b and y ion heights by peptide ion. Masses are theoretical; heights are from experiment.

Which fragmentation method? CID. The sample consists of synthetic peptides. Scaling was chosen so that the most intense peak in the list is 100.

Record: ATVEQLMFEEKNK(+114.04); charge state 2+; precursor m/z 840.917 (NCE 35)
261.156, 16 y1 / 272.160, 2 b3 / 375.199, 25 y2 / 401.203, 41 b4 / 454.727, 1 y6++ /
503.294, 40 y3 / 520.247, 3 y7++ / 529.262, 10 b5 / 576.790, 1 y8++ / 632.336, 55 y4 /
640.819, 5 y9++ / 642.346, 31 b6 / 653.821, 8 b11++ / 705.340, 12 y10++ / 754.874, 48 y11++ /
761.379, 58 y5 / 773.386, 26 b7 / 805.398, 8 y12++ / 908.447, 100 y6 / 920.455, 16 b8 /
1039.488, 94 y7 / 1049.497, 15 b9 / 1152.572, 40 y8 / 1178.540, 23 b10 / 1280.630, 16 y9 /
1306.635, 10 b11 / 1409.673, 6 y10 / 1420.678, 26 b12

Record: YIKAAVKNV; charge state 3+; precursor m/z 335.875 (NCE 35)
118.086, 6 y1 / 230.150, 14 y4++ / 232.129, 6 y2 / 265.668, 9 y5++ / 274.166, 23 b5++ /
277.155, 11 b2 / 301.187, 6 y6++ / 323.700, 20 b6++ / 360.224, 37 y3 / 365.235, 74 y7++ /
387.747, 14 b7++ / 421.777, 100 y8++ / 444.769, 43 b8++ / 459.293, 37 y4 / 476.287, 6 b4 /
530.330, 6 y5 / 547.324, 14 b5 / 601.367, 6 y6

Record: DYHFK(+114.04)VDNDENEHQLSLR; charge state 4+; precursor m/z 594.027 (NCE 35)
175.119, 3 y1 / 188.121, 1 y3++ / 244.663, 3 y4++ / 251.817, 2 y6+++ / 279.098, 4 b2 /
282.116, 3 b4++ / 288.203, 2 y2 / 294.831, 1 y7+++ / 302.149, 1 b6+++ / 308.692, 5 y5++ /
332.846, 2 y8+++ / 340.491, 2 b7+++ / 375.235, 15 y3 / 375.860, 4 y9+++ / 377.222, 10 y6++ /
378.505, 1 b8+++ / 403.185, 34 b5++ / 414.202, 2 y10+++ / 416.156, 17 b3 / 416.848, 5 b9+++ /
441.743, 5 y7++ / 452.216, 3 y11+++ / 452.719, 58 b6++ / 459.862, 2 b10+++ / 488.319, 26 y4 /
490.559, 12 y12+++ / 497.876, 2 b11+++ / 498.765, 34 y8++ / 510.233, 46 b7++ / 523.581, 10 y13+++ /
540.890, 8 b12+++ / 563.225, 52 b4 / 567.254, 15 b8++ / 586.577, 12 b13+++ / 604.294, 17 y14+++ /
616.378, 19 y5 / 620.799, 60 y10++ / 624.768, 14 b9++ / 629.263, 15 b14+++ / 653.317, 55 y15+++ /
666.957, 7 b15+++ / 677.821, 100 y11++ / 689.289, 5 b10++ / 695.968, 4 b16+++ / 699.003, 56 y16+++ /
733.663, 6 b17+++ / 735.334, 84 y12++ / 746.310, 7 b11++ / 753.437, 27 y6 / 784.869, 49 y13++ /
805.363, 15 b5 / 810.832, 5 b12++ / 879.361, 13 b13++ / 904.431, 9 b6 / 905.938, 6 y14++ /
943.390, 1 b14++ / 979.472, 2 y15++ / 996.522, 2 y8 / 1019.458, 2 b7 / 1125.565, 1 y9

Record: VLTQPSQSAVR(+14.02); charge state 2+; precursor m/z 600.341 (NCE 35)
189.135, 2 y1 / 213.160, 7 b2 / 288.203, 1 y2 / 314.207, 6 b3 / 331.185, 2 y6++ /
359.240, 1 y3 / 379.711, 4 y7++ / 442.266, 15 b4 / 443.741, 6 y8++ / 446.272, 4 y4 /
494.265, 27 y9++ / 539.319, 2 b5 / 550.807, 3 y10++ / 574.331, 3 y5 / 661.363, 3 y6 /
754.409, 3 b7 / 758.416, 100 y7 / 886.474, 8 y8 / 987.522, 9 y9 / 1011.547, 3 b10

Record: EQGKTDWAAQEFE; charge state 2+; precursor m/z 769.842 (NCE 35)
258.108, 10 b2 / 295.129, 52 y2 / 330.153, 5 b6++ / 423.193, 2 b7++ / 424.171, 23 y3 /
443.225, 4 b4 / 458.712, 6 b8++ / 494.230, 12 b9++ / 544.273, 6 b5 / 552.230, 86 y4 /
558.259, 6 b10++ / 612.780, 5 y10++ / 622.781, 17 b11++ / 623.267, 96 y5 / 641.291, 36 y11++ /
659.299, 33 b6 / 694.304, 81 y6 / 696.315, 100 b12++ / 705.320, 31 y12++ / 845.379, 31 b7 /
880.384, 49 y7 / 916.416, 32 b8 / 987.453, 44 b9 / 995.411, 10 y8 / 1096.458, 13 y9 /
1115.512, 38 b10 / 1224.553, 2 y10 / 1244.554, 35 b11 / 1281.575, 25 y11 / 1391.623, 1 b12

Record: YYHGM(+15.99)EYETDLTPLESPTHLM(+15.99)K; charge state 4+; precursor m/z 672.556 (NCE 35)
261.111, 11 b4++ / 277.146, 2 y7+++ / 294.148, 2 y2 / 327.134, 4 b2 / 334.628, 2 b5++ /
357.855, 4 y9+++ / 390.206, 11 y10+++ / 399.150, 1 b6++ / 407.232, 2 y3 / 415.215, 16 y7++ /
423.888, 5 y11+++ / 464.193, 6 b3 / 479.737, 19 y8++ / 480.681, 21 b7++ / 499.925, 4 y13+++ /
521.214, 4 b4 / 533.608, 18 y14+++ / 536.279, 4 y9++ / 544.291, 6 y4 / 545.203, 32 b8++ /
584.805, 100 y10++ / 595.727, 22 b9++ / 630.977, 9 y16+++ / 635.329, 60 y11++ / 645.339, 11 y5 /
653.240, 44 b10++ / 691.871, 30 y12++ / 709.782, 16 b11++ / 723.003, 2 y18+++ / 742.392, 14 y6 /
749.385, 44 y13++ / 760.306, 29 b12++ / 760.997, 8 b19+++ / 787.696, 5 y20+++ / 797.292, 15 b6 /
798.691, 12 b20+++ / 799.908, 84 y14++ / 829.424, 6 y7 / 842.051, 4 y21+++ / 847.703, 5 b21+++ /
864.430, 45 y15++ / 865.374, 10 b14++ / 945.961, 5 y16++ / 958.466, 5 y8 / 960.356, 9 b7 /
973.412, 2 b16++ / 1010.483, 2 y17++ / 1084.000, 4 y18++ / 1089.398, 9 b8 / 1168.603, 4 y10 /
1190.446, 1 b9 / 1197.533, 1 b20++ / 1305.473, 2 b10 / 1519.605, 2 b12

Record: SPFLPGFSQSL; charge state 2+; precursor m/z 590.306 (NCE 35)
219.134, 5 y2 / 332.160, 12 b3 / 434.225, 15 y4 / 445.245, 76 b4 / 542.297, 2 b5 /
581.293, 27 y5 / 638.314, 2 y6 / 735.367, 100 y7 / 746.387, 19 b7 / 833.419, 2 b8 /
848.451, 3 y8 / 961.478, 9 b9 / 1048.510, 9 b10

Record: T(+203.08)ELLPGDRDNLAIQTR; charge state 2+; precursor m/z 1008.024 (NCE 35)
404.225, 5 y3 / 517.309, 6 y4 / 543.804, 81 y9++ / 588.346, 5 y5 / 601.318, 5 y10++ /
657.812, 2 b10++ / 660.345, 1 b4 / 678.355, 29 y12++ / 701.430, 5 y6 / 714.354, 1 b11++ /
734.897, 9 y13++ / 791.439, 100 y14++ / 806.415, 2 b13++ / 814.419, 2 b6 / 815.473, 83 y7 /
855.960, 11 y15++ / 870.444, 3 b14++ / 920.968, 3 b15++ / 929.446, 2 b7 / 930.500, 20 y8 /
1085.547, 3 b8 / 1086.601, 27 y9 / 1200.574, 55 b9 / 1201.628, 20 y10 / 1258.650, 3 y11 /
1314.617, 4 b10 / 1355.703, 4 y12 / 1427.701, 3 b11 / 1468.787, 2 y13 / 1498.738, 3 b12 /
1611.822, 2 b13 / 1840.929, 6 b15

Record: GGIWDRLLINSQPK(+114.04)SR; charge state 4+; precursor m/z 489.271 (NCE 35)
228.134, 5 b3 / 262.151, 2 y2 / 301.174, 11 y4++ / 343.174, 2 b6++ / 348.525, 3 y8+++ /
386.219, 3 y9+++ / 399.716, 6 b7++ / 408.720, 3 y6++ / 414.214, 2 b4 / 423.914, 2 y10+++ /
456.259, 21 b8++ / 465.741, 9 y7++ / 475.948, 4 y11+++ / 504.289, 1 y3 / 512.801, 5 b9++ /
514.290, 15 y12+++ / 522.283, 29 y8++ / 564.978, 3 b14+++ / 569.822, 1 b10++ / 576.316, 100 y13+++ /
578.825, 9 y9++ / 593.988, 1 b15+++ / 601.342, 18 y4 / 613.338, 3 b11++ / 614.011, 19 y14+++ /
633.018, 1 y15+++ / 635.367, 2 y10++ / 677.367, 2 b12++ / 685.342, 2 b6 / 798.426, 2 b7 /
911.510, 2 b8

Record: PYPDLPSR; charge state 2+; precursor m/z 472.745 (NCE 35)
261.123, 35 b2 / 262.151, 4 y2 / 342.687, 17 y6++ / 359.204, 3 y3 / 424.219, 5 y7++ /
586.287, 2 b5 / 587.315, 2 y5 / 684.367, 100 y6

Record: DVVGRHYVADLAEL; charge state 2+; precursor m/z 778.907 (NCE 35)
261.145, 1 y2 / 314.171, 3 b3 / 332.182, 2 y3 / 371.193, 2 b4 / 414.212, 3 b7++ /
445.266, 4 y4 / 463.746, 7 b8++ / 499.264, 5 b9++ / 527.294, 3 b5 / 556.778, 66 b10++ /
560.293, 11 y5 / 613.320, 53 b11++ / 622.325, 2 y11++ / 631.330, 4 y6 / 648.838, 99 b12++ /
664.353, 7 b6 / 671.859, 6 y12++ / 713.360, 100 b13++ / 721.394, 8 y13++ / 730.398, 4 y7 /
827.416, 12 b7 / 893.461, 2 y8 / 926.484, 27 b8 / 997.521, 16 b9 / 1030.520, 2 y9 /
1112.548, 22 b10 / 1225.632, 9 b11 / 1243.643, 3 y11 / 1296.670, 6 b12

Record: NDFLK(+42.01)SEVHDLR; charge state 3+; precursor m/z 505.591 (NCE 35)
175.119, 2 y1 / 202.119, 3 y3++ / 230.077, 15 b2 / 270.648, 3 y4++ / 288.203, 27 y2 /
320.182, 4 y5++ / 330.671, 2 b5++ / 374.187, 2 b6++ / 377.146, 35 b3 / 384.704, 6 y6++ /
403.230, 3 y3 / 428.220, 48 y7++ / 438.709, 4 b7++ / 488.243, 30 b8++ / 490.230, 16 b4 /
513.272, 32 y8++ / 540.289, 4 y4 / 569.814, 65 y9++ / 614.286, 15 b10++ / 639.357, 3 y5 /
643.349, 100 y10++ / 660.335, 3 b5 / 670.828, 2 b11++ / 700.862, 26 y11++ / 747.367, 2 b6 /
768.400, 2 y6 / 855.432, 2 y7 / 876.410, 1 b7

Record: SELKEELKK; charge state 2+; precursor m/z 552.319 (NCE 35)
217.082, 4 b2 / 275.208, 21 y2 / 330.166, 3 b3 / 387.740, 3 y6++ / 388.292, 1 y3 /
444.282, 100 y7++ / 458.261, 3 b4 / 479.266, 2 b8++ / 517.334, 9 y4 / 587.304, 7 b5 /
646.377, 24 y5 / 774.472, 22 y6 / 829.430, 32 b7 / 887.556, 6 y7 / 957.525, 20 b8

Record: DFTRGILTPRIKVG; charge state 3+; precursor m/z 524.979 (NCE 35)
175.108, 4 y2 / 260.629, 1 b4++ / 263.103, 2 b2 / 286.698, 2 y5++ / 303.203, 2 y3 /
335.224, 8 y6++ / 345.682, 2 b6++ / 364.150, 1 b3 / 385.748, 4 y7++ / 402.224, 5 b7++ /
416.287, 3 y4 / 442.290, 3 y8++ / 452.748, 16 b8++ / 498.832, 9 y9++ / 572.388, 2 y5 /
577.273, 4 b5 / 579.325, 6 b10++ / 605.393, 2 y11++ / 635.867, 6 b11++ / 655.917, 8 y12++ /
669.441, 27 y6 / 690.357, 15 b6 / 699.914, 100 b12++ / 729.451, 2 y13++ / 749.449, 8 b13++ /
770.488, 7 y7 / 803.441, 12 b7 / 883.572, 3 y8 / 904.489, 3 b8